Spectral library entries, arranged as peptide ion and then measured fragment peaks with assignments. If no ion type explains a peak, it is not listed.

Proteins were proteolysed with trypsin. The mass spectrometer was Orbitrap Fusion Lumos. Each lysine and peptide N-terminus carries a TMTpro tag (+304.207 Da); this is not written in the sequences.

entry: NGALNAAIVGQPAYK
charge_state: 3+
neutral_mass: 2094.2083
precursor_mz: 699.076
Mz: [169.097,213.159,228.134,285.155,305.214,391.740,451.320,547.315,614.382,660.399,685.420,774.441,782.472,828.455,845.479,888.523,893.502,899.489,916.516,950.530,967.554,1029.600,1066.620,1128.667,1185.690]
rel: [0.09,0.03,0.08,0.04,0.05,0.22,0.37,0.40,0.43,0.33,0.22,0.21,1.00,0.15,0.26,0.04,0.05,0.05,0.82,0.04,0.18,0.21,0.06,0.05,0.03]
annotation: ["int PA","int IV","int LN","int VGQ","whole tag","y4++","y1","b3","y2","b4","y3","b5","y4","b6-NH3","b6","a7","y5-NH3","b7-NH3","b7","y6-NH3","y6","b8","y7","b9","b10"]
Probability: 99%

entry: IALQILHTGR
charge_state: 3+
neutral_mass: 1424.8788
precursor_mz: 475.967
Mz: [110.071,175.119,226.622,235.626,239.113,251.150,292.168,305.214,316.160,333.187,348.711,352.197,364.233,390.303,404.226,418.298,452.235,453.218,470.246,489.335,565.318,566.303,574.426,583.329,602.419,678.404,679.389,696.413,702.482,730.477,806.460,807.445,824.472,826.534,843.561,937.557,939.616,956.645,991.571,1008.590]
rel: [0.10,0.07,0.05,0.17,0.05,0.07,0.05,0.03,0.02,0.22,0.02,0.02,0.02,0.08,0.03,0.37,0.04,0.07,0.60,1.00,0.01,0.03,0.05,0.54,0.55,0.01,0.02,0.34,0.05,0.54,0.02,0.10,0.15,0.02,0.10,0.05,0.01,0.02,0.01,0.10]
annotation: ["imm. H","y1","y4-H2O++","y4++","int HT","int LH","y5++","whole tag","y3-NH3","y3","y6++","int LHT","int ILH","a1","y7-NH3++","b1","y4-H2O","y4-NH3","y4","b2","y5-H2O","y5-NH3","a3","y5","b3","y6-H2O","y6-NH3","y6","a4","b4","y7-H2O","y7-NH3","y7","b5-NH3","b5","y8","b6-NH3","b6","y9-NH3","y9"]
Probability: 99%

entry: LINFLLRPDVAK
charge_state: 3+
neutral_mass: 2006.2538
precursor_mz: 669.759
Mz: [305.214,390.302,417.255,418.298,451.319,486.791,522.357,531.381,587.884,621.424,645.424,693.923,736.451,738.946,764.495,778.977,792.492,795.485,833.503,888.546,905.575,1018.657,1102.684,1157.741,1386.840,1476.882,1589.966]
rel: [0.16,0.19,0.08,0.53,0.25,0.05,0.25,0.22,0.34,0.57,0.42,1.00,0.07,0.09,0.07,0.09,0.37,0.25,0.61,0.25,0.26,0.11,0.06,0.06,0.07,0.10,0.06]
annotation: ["whole tag","a1","y5++","b1","y1","y6-NH3++","y2","b2","b7++","y3","b3","b9++","y4","y10++","a4","b11++","b4","y11++","y5","b5-NH3","b5","b6","y7","b7-NH3","b9","y10","y11"]
Probability: 99%